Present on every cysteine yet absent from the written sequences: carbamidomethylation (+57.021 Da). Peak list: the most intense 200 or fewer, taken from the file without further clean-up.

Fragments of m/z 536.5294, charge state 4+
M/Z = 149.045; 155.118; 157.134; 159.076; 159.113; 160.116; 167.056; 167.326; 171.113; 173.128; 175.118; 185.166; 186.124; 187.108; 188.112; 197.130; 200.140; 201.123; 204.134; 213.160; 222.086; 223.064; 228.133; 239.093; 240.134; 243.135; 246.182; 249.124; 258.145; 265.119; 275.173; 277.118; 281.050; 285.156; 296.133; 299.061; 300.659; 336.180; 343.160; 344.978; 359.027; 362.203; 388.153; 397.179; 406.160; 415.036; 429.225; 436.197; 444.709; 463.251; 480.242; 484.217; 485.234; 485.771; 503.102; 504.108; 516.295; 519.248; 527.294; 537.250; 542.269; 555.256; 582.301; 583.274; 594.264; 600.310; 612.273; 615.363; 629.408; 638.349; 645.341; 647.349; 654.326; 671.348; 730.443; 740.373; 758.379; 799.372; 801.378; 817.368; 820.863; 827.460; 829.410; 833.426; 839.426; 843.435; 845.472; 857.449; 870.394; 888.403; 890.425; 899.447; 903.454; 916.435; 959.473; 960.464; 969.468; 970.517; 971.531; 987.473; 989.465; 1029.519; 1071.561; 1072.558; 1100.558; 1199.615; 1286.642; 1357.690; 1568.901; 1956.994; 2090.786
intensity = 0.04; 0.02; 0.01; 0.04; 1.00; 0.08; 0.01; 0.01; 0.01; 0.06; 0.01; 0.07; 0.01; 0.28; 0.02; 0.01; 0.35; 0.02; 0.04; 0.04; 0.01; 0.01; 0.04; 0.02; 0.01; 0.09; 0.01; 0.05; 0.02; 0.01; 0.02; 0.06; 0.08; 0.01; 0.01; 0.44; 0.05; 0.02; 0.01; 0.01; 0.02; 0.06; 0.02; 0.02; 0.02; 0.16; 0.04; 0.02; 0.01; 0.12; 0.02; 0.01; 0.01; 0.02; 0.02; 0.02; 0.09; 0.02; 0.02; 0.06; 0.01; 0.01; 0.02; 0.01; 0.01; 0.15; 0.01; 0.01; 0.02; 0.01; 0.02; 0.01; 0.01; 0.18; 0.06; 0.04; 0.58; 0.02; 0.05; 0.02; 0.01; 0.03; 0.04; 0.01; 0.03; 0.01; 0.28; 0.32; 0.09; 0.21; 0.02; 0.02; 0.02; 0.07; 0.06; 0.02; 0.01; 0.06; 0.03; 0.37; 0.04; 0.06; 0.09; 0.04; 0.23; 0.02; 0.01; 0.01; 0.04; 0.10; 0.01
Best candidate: SVASIERDESVLVSAHTSAGK (99%)
Modifications: none | Formula: C89H151N27O34 | Error: -1.5 ppm | Matched intensity: 54% | Bond coverage: 13 of 20 | Precursor neutral mass: 2142.088 Da | Order not shown by the fragments: S1-V2, S4-I5, E6-E9, S10-V11, G20-K21
Labelled peaks: 159.076 internal-AS; 159.113 a_2; 160.116 a_2+i; 171.113 internal-VA; 173.128 internal-SI-CO; 185.166 internal-VL-CO; 186.124 y_2-H2O; 187.108 b_2; 188.112 b_2+i; 201.123 internal-SI; 204.134 y_2; 213.160 internal-VL; 240.134 b_3-H2O; 243.135 internal-IE; 258.145 b_3; 275.173 y_3; 296.133 internal-SAH; 300.659 y_6^2; 336.180 y_7^2; 362.203 y_4; 429.225 y_9^2; 463.251 y_5; 485.234 b_9-H2O^2; 485.771 y_10^2; 582.301 y_6-H2O; 600.310 y_6; 654.326 y_7-NH3; 671.348 y_7; 740.373 y_8-H2O; 758.379 y_8; 839.426 y_9-H2O; 843.435 y_16^2; 857.449 y_9; 959.473 a_9; 969.468 b_9-H2O; 987.473 b_9; 1286.642 b_12; 1956.994 y_19

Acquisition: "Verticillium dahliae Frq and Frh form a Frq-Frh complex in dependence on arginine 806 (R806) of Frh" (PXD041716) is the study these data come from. Source species: Verticillium dahliae JR2. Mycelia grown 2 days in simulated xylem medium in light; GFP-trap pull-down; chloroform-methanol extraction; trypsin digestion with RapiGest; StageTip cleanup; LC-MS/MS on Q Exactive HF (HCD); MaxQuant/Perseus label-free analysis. Experimental condition: strain: JR2; material: mycelium; medium: simulated xylem medium; time: 2 days; extract: GFP pull-down eluate. For digestion, trypsin was used. Acquisition was done on Q Exactive HF. These are deconvoluted peaks, so an ion of higher charge, the precursor included, can appear at its 1+ m/z.